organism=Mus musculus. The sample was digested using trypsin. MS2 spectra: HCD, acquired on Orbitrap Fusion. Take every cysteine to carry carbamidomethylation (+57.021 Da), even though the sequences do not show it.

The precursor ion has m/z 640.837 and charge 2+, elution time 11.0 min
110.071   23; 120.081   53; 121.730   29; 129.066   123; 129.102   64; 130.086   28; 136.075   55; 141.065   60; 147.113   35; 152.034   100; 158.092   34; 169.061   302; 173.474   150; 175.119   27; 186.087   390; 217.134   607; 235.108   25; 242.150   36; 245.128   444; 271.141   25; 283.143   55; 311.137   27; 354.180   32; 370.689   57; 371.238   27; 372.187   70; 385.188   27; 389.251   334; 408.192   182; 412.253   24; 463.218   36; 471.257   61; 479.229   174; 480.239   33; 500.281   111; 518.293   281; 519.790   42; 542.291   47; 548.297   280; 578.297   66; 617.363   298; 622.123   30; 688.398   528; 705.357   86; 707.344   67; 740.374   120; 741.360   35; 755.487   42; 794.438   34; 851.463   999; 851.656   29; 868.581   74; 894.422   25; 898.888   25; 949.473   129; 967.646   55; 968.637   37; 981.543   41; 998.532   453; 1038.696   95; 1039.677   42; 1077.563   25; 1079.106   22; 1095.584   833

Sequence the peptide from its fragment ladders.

The precursor at m/z 640.837 with charge 2+ has a neutral mass of 1279.659 Da.

The y series is read from the C-terminus and starts from water plus a proton (19.018):
y1 147.113: +128.095 = K
y? 389.251: +242.138 = a gap, perhaps E + L/I, or K + N
y? 518.293: +129.042 = E
y? 617.363: +99.070 = V
y? 688.398: +71.035 = A
y? 851.463: +163.065 = Y
y? 998.532: +147.069 = F
y? 1095.584: +97.052 = P
From the last y ion to the whole peptide (MH+): 185.08 = a gap, perhaps A + N, or G + Q

The b series goes from the N-terminus, and its starting value is a proton (1.007):
b2 186.087: +185.080 = a gap, perhaps A + N, or G + Q
b3 283.143: +97.056 = P

These steps get as far as {185.080}PFYAVE{242.138}K, leaving the gaps open.

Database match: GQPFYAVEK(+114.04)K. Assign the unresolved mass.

Gap 185.080 -> GQ (185.080)
Gap 242.138 -> K(+114.04) (242.138)
Calculated mass 1279.656 Da; observed 1279.659 Da.

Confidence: very high, 99%
Peaks accounted for: 851.463 -> y6; 1095.584 -> y8; 217.134 -> int(PF-CO); 688.398 -> y5; 998.532 -> y7; 245.128 -> int(PF); 186.087 -> b2; 389.251 -> y2; 169.061 -> b2-NH3; 617.363 -> y4; 518.293 -> y3; 548.297 -> y8++; 408.192 -> int(PFY); 479.229 -> int(PFYA); 500.281 -> y3-H2O; 372.187 -> int(EK(+114.04)); 707.344 -> int(PFYAVE); 578.297 -> int(PFYAV); 129.102 -> y1-H2O; 471.257 -> int(VEK(+114.04)); 283.143 -> b3; 136.075 -> Imm-Y; 120.081 -> Imm-F; 542.291 -> int(AVEK(+114.04)); 463.218 -> int(YAVE); 147.113 -> y1; 158.092 -> a2; 354.180 -> int(EK(+114.04)-H2O); 130.086 -> y1-NH3; 311.137 -> int(FY); 371.238 -> y2-H2O; 235.108 -> int(YA)